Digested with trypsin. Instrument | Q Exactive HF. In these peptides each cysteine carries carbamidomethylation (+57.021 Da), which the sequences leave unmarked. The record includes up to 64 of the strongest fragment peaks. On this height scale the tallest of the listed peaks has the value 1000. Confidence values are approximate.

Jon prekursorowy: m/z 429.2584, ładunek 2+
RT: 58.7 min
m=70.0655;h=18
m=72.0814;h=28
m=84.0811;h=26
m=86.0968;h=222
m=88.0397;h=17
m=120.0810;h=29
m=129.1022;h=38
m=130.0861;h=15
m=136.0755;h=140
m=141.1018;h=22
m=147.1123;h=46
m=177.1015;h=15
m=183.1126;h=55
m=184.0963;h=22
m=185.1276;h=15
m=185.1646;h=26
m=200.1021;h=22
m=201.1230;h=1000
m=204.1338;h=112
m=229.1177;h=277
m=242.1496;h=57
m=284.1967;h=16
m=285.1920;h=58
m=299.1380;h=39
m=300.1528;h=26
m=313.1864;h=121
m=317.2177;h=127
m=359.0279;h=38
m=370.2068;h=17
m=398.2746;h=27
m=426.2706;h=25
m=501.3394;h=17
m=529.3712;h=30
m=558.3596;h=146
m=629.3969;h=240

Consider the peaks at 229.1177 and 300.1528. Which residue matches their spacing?
The gap comes to 71.0351. The residue that fits is alanine (A), residue mass 71.0371.

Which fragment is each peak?
147.1123	y_1
204.1338	y_2
317.2177	y_3
501.3394	y_5
558.3596	y_6
629.3969	y_7
229.1177	b_2
300.1528	b_3
129.1022	y_1-H2O
130.0861	y_1-NH3
88.0397	a_1
201.1230	a_2
185.1276	internal LA
200.1021	internal AGA
242.1496	internal LAG
284.1967	internal IIG
313.1864	internal LAGA
84.0811	K-NH3 immonium
86.0968	L/I immonium

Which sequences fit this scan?
#1 DLAGAIIGK: 0.99

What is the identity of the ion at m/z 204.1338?
m/z 204.1338 represents y_2, namely the last 2 residues (GK), charge 1+.

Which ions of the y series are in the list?
y1, y2, y3, y5, y6 and y7.

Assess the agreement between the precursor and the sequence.
The error is +0.5 ppm relative to the theoretical m/z of 429.2582.